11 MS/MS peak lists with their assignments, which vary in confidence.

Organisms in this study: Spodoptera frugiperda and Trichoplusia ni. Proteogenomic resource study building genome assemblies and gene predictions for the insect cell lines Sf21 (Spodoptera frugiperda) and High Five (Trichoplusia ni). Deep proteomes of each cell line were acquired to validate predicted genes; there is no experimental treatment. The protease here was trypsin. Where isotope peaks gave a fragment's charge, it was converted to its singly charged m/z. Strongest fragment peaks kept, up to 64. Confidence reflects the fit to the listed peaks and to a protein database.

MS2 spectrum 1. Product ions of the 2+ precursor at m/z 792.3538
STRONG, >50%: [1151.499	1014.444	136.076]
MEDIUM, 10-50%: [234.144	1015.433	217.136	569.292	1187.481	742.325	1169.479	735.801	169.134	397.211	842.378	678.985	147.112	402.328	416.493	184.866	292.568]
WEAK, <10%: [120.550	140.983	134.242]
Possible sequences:
  LMSTHGDSADATYSK	70%
  LM(ox)ATHGDSADATYSK	20%
Precursor neutral mass: 1582.693 Da
Fragment ions under the best match: 136.08: imm Y, 147.11: y1, 217.14: a2, 234.14: y2, 397.21: y3, 569.29: y5, 735.80: y14 2+, 742.33: b7, 842.38: y8, 1014.44: y10, 1015.43: b10, 1151.50: y11, 1169.48: b12-H2O, 1187.48: b12

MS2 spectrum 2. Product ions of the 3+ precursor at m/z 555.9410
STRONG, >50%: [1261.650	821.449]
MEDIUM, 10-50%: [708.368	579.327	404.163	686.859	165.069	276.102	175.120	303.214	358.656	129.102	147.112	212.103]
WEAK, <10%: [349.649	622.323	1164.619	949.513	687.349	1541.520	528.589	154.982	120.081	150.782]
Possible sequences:
  M(ox)QQPNTQLEFEKR picked at isotope +1	99%
Mods: oxidation on M1 | Theoretical neutral mass: 1663.7988 Da | Explained intensity: 75% | Precursor neutral mass: 1664.801 Da (M+1 peak)
Fragment ions: 120.08: imm F, 175.12: y1, 212.10: b2-CH4SO, 276.10: b2, 303.21: y2, 404.16: b3, 579.33: y4, 622.32: y10-H2O 2+, 708.37: y5, 821.45: y6, 949.51: y7, 1164.62: y9, 1261.65: y10

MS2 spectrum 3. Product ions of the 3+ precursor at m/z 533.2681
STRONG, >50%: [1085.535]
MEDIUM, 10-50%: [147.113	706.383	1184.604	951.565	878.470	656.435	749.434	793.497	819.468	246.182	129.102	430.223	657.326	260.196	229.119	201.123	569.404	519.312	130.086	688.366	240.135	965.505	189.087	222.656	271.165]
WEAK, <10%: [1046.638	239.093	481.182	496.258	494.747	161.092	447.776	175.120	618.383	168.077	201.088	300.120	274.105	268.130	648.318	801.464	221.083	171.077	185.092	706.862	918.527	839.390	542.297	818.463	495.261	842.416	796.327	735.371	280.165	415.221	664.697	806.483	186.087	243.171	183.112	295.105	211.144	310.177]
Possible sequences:
  QGVEVPEGQN(deam)DLRR	90%
  QGVEVPEGQ(deam)NDLRR	10%
Too few site-determining ions to place the modification firmly.
Mods: deamidation on N10 | Theoretical neutral mass: 1596.7856 Da | Explained intensity: 32% | Precursor neutral mass: 1596.782 Da
Fragment ions under the best match: 168.08: b2-H2O, 175.12: y1, 186.09: b2, 222.66: y3 2+, 268.13: b3-NH3, 271.17: y4-H2O 2+, 430.22: y7 2+, 494.75: y8 2+, 495.26: b5-H2O, 648.32: y11-H2O 2+, 657.33: y11 2+, 706.86: y12 2+, 735.37: y13 2+, 842.42: y7-NH3, 1085.54: y9, 1184.60: y10

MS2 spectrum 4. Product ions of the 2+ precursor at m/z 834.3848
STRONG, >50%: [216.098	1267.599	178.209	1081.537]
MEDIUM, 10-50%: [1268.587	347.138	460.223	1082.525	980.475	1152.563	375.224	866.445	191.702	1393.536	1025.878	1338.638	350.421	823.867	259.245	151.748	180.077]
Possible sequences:
  SQNAN(deam)ATNSFLQSER	90%
Mods: deamidation on N5 | Theoretical neutral mass: 1666.7547 Da | Explained intensity: 48% | Taxon: Trichoplusia ni | Precursor neutral mass: 1666.755 Da
Fragment ions: 216.10: b2, 866.45: y7, 980.48: y8, 1081.54: y9, 1152.56: y10, 1267.60: y11, 1338.64: y12

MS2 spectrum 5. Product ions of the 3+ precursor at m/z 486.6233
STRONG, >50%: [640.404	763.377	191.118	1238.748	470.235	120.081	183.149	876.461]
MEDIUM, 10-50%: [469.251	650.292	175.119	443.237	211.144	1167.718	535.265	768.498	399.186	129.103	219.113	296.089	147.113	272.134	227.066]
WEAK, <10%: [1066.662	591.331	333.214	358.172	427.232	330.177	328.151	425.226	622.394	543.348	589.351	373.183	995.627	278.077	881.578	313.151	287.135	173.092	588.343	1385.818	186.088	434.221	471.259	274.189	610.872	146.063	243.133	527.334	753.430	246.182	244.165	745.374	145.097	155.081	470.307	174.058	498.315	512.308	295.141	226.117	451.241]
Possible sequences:
  AFATANLKPPISVK picked at isotope +1	99%
Mods: none | Theoretical neutral mass: 1455.8449 Da | Explained intensity: 51% | Taxon: Trichoplusia ni | Precursor neutral mass: 1456.848 Da (M+1 peak)
Fragment ions: 120.08: imm F, 129.10: y1-H2O, 145.10: int(AT-CO), 147.11: y1, 155.08: int(AT-H2O), 173.09: int(AT), 183.15: int(PI-CO), 186.09: int(AN), 191.12: a2, 211.14: int(PI), 219.11: b2, 246.18: y2, 287.14: int(TAN), 333.21: y3, 358.17: int(ATAN), 498.32: y9 2+, 543.35: y5, 610.87: y12-H2O 2+, 622.39: y6-H2O, 640.40: y6, 768.50: y7, 881.58: y8, 995.63: y9, 1066.66: y10, 1167.72: y11, 1238.75: y12, 1385.82: y13

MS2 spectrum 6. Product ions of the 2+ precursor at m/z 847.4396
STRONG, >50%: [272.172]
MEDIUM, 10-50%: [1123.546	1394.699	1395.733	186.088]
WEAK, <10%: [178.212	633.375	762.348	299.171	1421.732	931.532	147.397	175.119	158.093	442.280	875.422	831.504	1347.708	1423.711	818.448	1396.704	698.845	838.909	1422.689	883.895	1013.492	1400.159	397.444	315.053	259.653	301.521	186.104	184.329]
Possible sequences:
  NALPALTHLPYDDPR picked at isotope +1	75%
  something else	25%
Precursor neutral mass: 1692.865 Da (M+1 peak)
Fragment ions: 158.09: a2, 175.12: y1, 186.09: b2, 272.17: y2, 299.17: b3, 633.38: int(PALTHL), 762.35: y6, 818.45: b8, 875.42: y7, 931.53: b9, 1394.70: y12, 1421.73: b13

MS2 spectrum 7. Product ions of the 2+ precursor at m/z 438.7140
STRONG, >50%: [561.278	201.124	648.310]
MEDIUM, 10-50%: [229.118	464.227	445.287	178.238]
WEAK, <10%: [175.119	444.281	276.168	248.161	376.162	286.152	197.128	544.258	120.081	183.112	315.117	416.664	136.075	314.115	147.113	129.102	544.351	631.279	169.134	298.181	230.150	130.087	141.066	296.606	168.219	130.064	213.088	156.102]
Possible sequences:
  DLSPAW(diox)R	90%
Mods: dioxidation on W6 | Theoretical neutral mass: 875.4137 Da | Explained intensity: 73% | Precursor neutral mass: 875.413 Da
Fragment ions: 175.12: y1, 201.12: a2, 229.12: b2, 376.16: y2-NH3, 464.23: y3, 544.26: y4-NH3, 561.28: y4, 631.28: y5-NH3, 648.31: y5

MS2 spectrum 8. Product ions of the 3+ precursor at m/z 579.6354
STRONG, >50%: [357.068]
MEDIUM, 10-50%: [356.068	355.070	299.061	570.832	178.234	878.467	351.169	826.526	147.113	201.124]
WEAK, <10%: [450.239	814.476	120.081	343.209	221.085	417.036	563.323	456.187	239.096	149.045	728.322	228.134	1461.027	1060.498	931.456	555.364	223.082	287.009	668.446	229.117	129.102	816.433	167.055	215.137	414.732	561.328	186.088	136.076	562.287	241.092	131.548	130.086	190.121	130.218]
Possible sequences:
  INQSSTNLSDLLVGM(ox)K picked at isotope +1	90%
Mods: oxidation on M15 | Theoretical neutral mass: 1734.8822 Da | Explained intensity: 18% | Taxon: Trichoplusia ni | Precursor neutral mass: 1735.884 Da (M+1 peak)
Fragment ions: 129.10: y1-H2O, 130.09: y1-NH3, 147.11: y1, 228.13: b2, 351.17: y3, 450.24: y4, 563.32: y5, 728.32: b7-NH3, 878.47: y8, 1060.50: b10

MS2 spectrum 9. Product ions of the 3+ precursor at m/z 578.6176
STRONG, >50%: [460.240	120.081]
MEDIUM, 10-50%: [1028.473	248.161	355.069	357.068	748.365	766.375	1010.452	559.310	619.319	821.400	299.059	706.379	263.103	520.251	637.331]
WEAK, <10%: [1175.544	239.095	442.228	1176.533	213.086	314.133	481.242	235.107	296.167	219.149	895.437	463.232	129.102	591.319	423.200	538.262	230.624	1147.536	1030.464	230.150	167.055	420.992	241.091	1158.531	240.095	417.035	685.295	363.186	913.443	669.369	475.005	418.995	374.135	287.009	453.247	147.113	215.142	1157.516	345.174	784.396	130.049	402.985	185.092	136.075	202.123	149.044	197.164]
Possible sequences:
  ETIHGVEFDFVPDTK	99%
Mods: none | Theoretical neutral mass: 1732.8308 Da | Explained intensity: 76% | Taxon: Trichoplusia ni | Precursor neutral mass: 1732.831 Da
Fragment ions: 120.08: imm F, 129.10: y1-H2O, 147.11: y1, 213.09: b2-H2O, 230.15: y2-H2O, 230.62: y4 2+, 235.11: int(FD-CO), 248.16: y2, 263.10: int(FD), 314.13: int(PDT), 345.17: y3-H2O, 363.19: y3, 423.20: int(HGVE), 442.23: y4-H2O, 453.25: a4, 460.24: y4, 463.23: b4-H2O, 481.24: b4, 520.25: b5-H2O, 538.26: b5, 559.31: y5, 619.32: b6-H2O, 637.33: b6, 706.38: y6, 748.37: b7-H2O, 766.38: b7, 821.40: y7, 895.44: b8-H2O, 913.44: b8, 1010.45: b9-H2O, 1028.47: b9, 1147.54: a10, 1175.54: b10

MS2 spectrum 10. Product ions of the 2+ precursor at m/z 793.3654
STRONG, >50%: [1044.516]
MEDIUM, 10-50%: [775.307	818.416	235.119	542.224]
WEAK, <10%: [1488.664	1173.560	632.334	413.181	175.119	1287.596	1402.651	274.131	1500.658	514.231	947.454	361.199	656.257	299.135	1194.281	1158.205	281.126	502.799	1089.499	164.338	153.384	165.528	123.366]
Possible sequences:
  PSNNEPEWSGEALR	99%
Mods: none | Theoretical neutral mass: 1584.7168 Da | Explained intensity: 74% | Taxon: Trichoplusia ni | Precursor neutral mass: 1584.716 Da
Fragment ions: 175.12: y1, 281.13: b3-H2O, 299.14: b3, 413.18: b4, 542.22: b5, 632.33: y6, 818.42: y7, 947.45: y8, 1044.52: y9, 1173.56: y10, 1287.60: y11, 1488.66: y13

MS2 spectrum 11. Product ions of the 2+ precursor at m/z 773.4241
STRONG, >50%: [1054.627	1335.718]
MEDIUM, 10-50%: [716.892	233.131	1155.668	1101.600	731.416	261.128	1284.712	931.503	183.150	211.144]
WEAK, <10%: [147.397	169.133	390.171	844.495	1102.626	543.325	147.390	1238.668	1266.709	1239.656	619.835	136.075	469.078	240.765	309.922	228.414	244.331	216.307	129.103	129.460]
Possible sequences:
  M(ox)IETPIISTPGLTR picked at isotope +1	90%
Mods: oxidation on M1 | Theoretical neutral mass: 1543.8280 Da | Explained intensity: 58% | Taxon: Trichoplusia ni | Precursor neutral mass: 1544.834 Da (M+1 peak)
Fragment ions: 183.15: int(PI-CO), 211.14: int(PI), 233.13: a2, 261.13: b2, 390.17: b3, 543.33: y5, 731.42: y7, 844.50: y8, 1054.63: y10, 1155.67: y11, 1266.71: y12-H2O, 1284.71: y12